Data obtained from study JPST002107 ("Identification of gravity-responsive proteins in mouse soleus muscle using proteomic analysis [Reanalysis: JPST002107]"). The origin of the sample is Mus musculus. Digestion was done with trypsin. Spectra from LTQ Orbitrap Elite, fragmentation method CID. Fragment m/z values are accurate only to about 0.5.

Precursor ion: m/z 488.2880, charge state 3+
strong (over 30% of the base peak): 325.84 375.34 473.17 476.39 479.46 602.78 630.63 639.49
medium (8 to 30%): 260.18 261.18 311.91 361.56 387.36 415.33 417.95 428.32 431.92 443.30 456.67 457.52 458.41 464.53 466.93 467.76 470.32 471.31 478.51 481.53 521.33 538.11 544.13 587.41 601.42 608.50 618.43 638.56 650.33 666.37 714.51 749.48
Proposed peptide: [Carbamidomethyl]-GIRHEVININLK (0.65) or GIRH[Carbamidomethyl]EVININLK (0.05)
Same sequence; the site is what is uncertain.
Precursor neutral mass: 1461.842 Da
Fragment annotation under the best match:
ion	m/z
y2+	260.18
y5+	601.42
y6+	714.51
y10++	618.43
b4+	521.33
b4++	261.18
b5+	650.33
b5++	325.84
b6+	749.48
b6++	375.34
b7++	431.92
b10++	602.78
y4-NH3+	470.32